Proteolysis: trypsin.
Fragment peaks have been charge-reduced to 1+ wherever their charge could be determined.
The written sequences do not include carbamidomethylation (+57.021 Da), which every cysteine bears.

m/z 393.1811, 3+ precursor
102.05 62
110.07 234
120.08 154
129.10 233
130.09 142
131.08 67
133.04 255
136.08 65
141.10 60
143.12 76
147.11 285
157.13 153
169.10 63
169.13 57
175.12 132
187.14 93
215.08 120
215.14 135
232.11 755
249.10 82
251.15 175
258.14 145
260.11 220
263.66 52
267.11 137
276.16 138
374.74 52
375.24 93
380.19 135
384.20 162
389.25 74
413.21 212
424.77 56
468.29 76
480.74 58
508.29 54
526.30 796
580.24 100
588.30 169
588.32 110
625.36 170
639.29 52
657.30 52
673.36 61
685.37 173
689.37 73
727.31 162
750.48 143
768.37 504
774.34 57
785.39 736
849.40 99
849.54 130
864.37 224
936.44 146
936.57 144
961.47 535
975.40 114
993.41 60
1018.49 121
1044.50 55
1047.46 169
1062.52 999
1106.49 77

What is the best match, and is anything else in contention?
ALEHFSECGK (0.99)

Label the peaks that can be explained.
147.11 = y1 +K, 580.24 = y5, 727.31 = y6 +F, 864.37 = y7 +H, 993.41 = y8 +E, 1106.49 = y9 +L, 129.10 = y1-H2O, 130.09 = y1-NH3, 975.40 = y8-H2O, 157.13 = a2, 102.05 = immonium E, 110.07 = immonium H, 120.08 = immonium F, 133.04 = immonium C(cam)

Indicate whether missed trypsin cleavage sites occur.
None present.